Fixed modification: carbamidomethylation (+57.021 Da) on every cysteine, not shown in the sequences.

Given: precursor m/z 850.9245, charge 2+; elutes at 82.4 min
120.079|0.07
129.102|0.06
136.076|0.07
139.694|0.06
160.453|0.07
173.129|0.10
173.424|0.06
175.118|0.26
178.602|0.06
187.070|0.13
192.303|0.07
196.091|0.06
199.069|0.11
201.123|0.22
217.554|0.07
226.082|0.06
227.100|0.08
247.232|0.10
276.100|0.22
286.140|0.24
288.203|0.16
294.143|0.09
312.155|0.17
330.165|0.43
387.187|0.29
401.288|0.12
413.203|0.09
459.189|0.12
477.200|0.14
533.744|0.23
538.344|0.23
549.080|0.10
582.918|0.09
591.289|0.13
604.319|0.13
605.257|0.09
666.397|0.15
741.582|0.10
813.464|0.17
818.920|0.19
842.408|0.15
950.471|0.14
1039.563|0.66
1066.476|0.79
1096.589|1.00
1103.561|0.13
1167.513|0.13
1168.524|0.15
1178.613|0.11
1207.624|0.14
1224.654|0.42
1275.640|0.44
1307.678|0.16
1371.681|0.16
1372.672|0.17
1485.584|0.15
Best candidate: [Acetyl]-SSLM[Oxidation]QGPEFQHILR (very strong)
Chemical formula: C74H117N21O23S | Calculated monoisotopic mass: 1699.8352 Da | Observed mass: 1699.834 Da | Order not fixed by the main ion series: S1-L3, P7-E8
Ion assignments: {"F immonium": 120.079, "internal SL-CO": 173.129, "y1": 175.118, "b2-H2O": 199.069, "internal SL": 201.123, "internal PE": 227.100, "internal M[Oxidation]Q": 276.100, "y2": 288.203, "b3-H2O": 312.155, "b3": 330.165, "y3": 401.288, "b4-CH4SO": 413.203, "b4-H2O": 459.189, "b4": 477.200, "y4": 538.344, "y10-NH3++": 604.319, "b5": 605.257, "y5": 666.397, "y6": 813.464, "parent-CH4SO++": 818.920, "parent-NH3++": 842.408, "y8": 1039.563, "y9": 1096.589, "y10-NH3": 1207.624, "y10": 1224.654, "y11-CH4SO": 1307.678, "y11": 1371.681}

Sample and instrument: Recorded for this sample: organism: bacterioplankton community (unclassified bacteria); material: seawater, 0.2-3 µm filter fraction (free-living bacteria); setting: coastal North Sea, 1 m depth, spring phytoplankton bloom; time: sampling day 7; time of day: 9 pm (late); fraction: gel slice 19. Proteolytic enzyme: trypsin. Instrument: Q Exactive (fragmentation by HCD).